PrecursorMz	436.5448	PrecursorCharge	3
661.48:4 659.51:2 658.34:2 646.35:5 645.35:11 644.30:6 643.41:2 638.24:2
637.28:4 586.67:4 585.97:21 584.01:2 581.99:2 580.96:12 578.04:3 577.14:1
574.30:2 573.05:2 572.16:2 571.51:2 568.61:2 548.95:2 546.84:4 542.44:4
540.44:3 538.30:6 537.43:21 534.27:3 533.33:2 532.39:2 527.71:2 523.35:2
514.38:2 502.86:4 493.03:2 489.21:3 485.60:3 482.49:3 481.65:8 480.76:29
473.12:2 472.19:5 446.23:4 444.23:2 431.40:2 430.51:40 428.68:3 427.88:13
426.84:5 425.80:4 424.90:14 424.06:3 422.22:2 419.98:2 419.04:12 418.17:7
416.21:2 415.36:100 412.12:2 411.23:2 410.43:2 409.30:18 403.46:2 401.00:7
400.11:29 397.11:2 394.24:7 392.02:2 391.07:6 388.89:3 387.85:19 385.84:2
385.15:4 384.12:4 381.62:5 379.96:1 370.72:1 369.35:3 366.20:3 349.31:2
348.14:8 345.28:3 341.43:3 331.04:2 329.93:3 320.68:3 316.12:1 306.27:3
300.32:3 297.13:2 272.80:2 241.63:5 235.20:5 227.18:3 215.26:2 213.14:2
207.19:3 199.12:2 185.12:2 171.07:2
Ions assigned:
m/z 345.28: y3 +LGR
m/z 480.76: y7^2
m/z 537.43: y8^2 +L
m/z 580.96: y9^2 +S
m/z 348.14: b3 +M[Oxidation]SL
m/z 534.27: b4 +W
m/z 387.85: y6^2 or y9^3
m/z 430.51: prec-H2O^3
Sequence: M[Oxidation]SLWYEHLGR (confident)
Chemical formula: C59H86N16O16S; Theoretical neutral mass: 1306.6128 Da; Intensity explained: 22%; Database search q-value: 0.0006; Precursor neutral mass: 1306.613 Da; Residues the ladder does not order: Y5-H7, L8-R10

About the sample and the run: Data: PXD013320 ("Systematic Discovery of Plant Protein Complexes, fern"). Taxonomy: Ceratopteris richardii. Peptides were produced with trypsin as the protease. Recorded on Orbitrap Fusion. MS2 resolution: low (0.5 m/z tolerance).